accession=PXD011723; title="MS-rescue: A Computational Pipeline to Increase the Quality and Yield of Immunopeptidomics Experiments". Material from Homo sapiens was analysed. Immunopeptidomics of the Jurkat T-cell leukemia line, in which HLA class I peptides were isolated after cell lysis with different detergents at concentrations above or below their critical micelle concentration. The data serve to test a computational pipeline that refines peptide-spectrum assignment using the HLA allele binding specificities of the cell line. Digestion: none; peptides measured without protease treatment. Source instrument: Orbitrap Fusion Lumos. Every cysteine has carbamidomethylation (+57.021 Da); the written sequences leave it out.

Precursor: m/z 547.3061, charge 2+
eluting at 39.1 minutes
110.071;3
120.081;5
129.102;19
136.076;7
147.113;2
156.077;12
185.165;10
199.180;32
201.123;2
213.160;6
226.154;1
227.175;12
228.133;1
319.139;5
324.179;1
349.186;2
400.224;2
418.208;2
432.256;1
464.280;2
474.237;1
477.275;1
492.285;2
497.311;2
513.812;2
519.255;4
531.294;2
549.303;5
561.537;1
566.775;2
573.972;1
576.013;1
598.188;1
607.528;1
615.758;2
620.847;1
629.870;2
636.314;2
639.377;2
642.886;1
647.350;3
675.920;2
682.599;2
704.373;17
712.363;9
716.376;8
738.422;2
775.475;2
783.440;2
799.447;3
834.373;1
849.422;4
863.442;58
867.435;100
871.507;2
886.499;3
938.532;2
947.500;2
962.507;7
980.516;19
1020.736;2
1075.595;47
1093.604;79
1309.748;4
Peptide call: LIYGKTVYH
P(correct): 99%
Alternative assignments: none
Chemical formula: C53H80N12O13
Calculated mass: 1092.5968 Da
Mass error: +0.8 ppm
Bonds covered: 8 of 8
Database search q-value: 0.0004
Protein match: Tyrosine-protein kinase ZAP-70 (ZAP70, P43403)
Location: 202-210
Taxon: Homo sapiens
Observed mass: 1092.598 Da
Identified fragments: immonium H at 110.07, immonium Y at 136.08, y1 at 156.08, a2 at 199.18, internal TV at 201.12, b2 at 227.18, y2 at 319.14, y5^2+ at 324.18, internal YGK at 349.19, y3 at 418.21, y4 at 519.26, y5 at 647.35, y6 at 704.37, b7 at 775.48, y7-H2O at 849.42, y7 at 867.44, b8 at 938.53, y8-H2O at 962.51, y8 at 980.52, precursor at 1093.60